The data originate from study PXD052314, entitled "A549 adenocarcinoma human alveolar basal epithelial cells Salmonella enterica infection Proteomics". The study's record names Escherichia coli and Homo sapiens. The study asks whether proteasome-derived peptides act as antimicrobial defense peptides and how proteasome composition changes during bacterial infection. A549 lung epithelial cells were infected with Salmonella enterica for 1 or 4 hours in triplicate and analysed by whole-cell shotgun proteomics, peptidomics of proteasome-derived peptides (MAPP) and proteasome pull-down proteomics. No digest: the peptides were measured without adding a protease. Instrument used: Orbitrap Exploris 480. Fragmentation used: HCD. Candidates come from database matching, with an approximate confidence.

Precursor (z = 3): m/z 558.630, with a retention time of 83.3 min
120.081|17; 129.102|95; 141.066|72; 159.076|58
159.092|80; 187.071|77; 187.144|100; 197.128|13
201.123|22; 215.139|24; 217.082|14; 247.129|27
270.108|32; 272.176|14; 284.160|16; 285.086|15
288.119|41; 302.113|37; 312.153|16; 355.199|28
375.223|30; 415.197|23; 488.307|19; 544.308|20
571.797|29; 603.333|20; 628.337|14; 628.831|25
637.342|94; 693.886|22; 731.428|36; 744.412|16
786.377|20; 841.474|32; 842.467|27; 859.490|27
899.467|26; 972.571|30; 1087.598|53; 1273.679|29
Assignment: ADTLWDIQKDLKDL
Match probability: 99%
Elemental formula: C75H120N18O25; Calculated monoisotopic mass: 1672.8672 Da; Matched intensity: 73%; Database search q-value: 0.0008; Protein's organism: Homo sapiens; Residues the ladder does not order: A1-D2, D13-L14
What each peak is:
- 187.14: int. TL-CO
- 637.34: y10 2+
- 159.09: immonium W
- 187.07: b2
- 159.08: a2
- 1087.60: y9
- 288.12: b3
- 302.11: int. WD
- 731.43: y6
- 841.47: y7-H2O
- 270.11: b3-H2O
- 972.57: y8
- 375.22: y3
- 1273.68: y10
- 842.47: y7-NH3
- 859.49: y7
- 247.13: y2
- 628.83: y10-NH3 2+
- 215.14: int. TL
- 415.20: int. LWD
- 693.89: y11 2+
- 544.31: y9 2+
- 603.33: y5
- 488.31: y4
- 744.41: y12 2+
- 628.34: y10-H2O 2+
- 217.08: int. DT
- 197.13: int. TL-H2O